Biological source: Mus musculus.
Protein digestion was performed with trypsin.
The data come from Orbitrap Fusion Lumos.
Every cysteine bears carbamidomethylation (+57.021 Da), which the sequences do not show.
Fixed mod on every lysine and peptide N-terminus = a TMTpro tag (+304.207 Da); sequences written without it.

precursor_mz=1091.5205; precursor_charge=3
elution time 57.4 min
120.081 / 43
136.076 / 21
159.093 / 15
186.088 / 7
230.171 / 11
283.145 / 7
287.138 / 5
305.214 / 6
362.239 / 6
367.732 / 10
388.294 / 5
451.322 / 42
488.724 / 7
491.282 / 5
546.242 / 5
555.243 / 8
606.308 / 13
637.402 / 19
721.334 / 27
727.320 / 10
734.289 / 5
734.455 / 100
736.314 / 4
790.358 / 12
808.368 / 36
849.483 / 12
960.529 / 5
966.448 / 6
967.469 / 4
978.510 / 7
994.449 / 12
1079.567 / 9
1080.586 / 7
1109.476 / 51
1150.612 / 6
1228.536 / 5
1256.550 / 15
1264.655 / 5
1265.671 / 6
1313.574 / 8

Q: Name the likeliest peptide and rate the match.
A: GEDDSWDFGTGAGFYVNATEDPWK (almost certain, 99%)

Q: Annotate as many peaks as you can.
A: {"120.081": "imm(F)", "136.076": "imm(Y)", "159.093": "imm(W)", "186.088": "int NA", "287.138": "int NAT", "305.214": "tag ion", "362.239": "b1", "367.732": "y3^2", "451.322": "y1", "491.282": "b2", "606.308": "b3", "637.402": "y2", "721.334": "b4", "734.455": "y3", "790.358": "b5-H2O", "808.368": "b5", "849.483": "y4", "966.448": "a6", "994.449": "b6", "1079.567": "y6", "1109.476": "b7", "1150.612": "y7", "1256.550": "b8", "1264.655": "y8", "1313.574": "b9"}

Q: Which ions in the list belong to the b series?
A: b1, b2, b3, b4, b5, b6, b7, b8 and b9.

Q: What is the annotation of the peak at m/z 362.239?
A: The ion observed at m/z 362.239 is b1. It represents the first residue (G), charge 1+.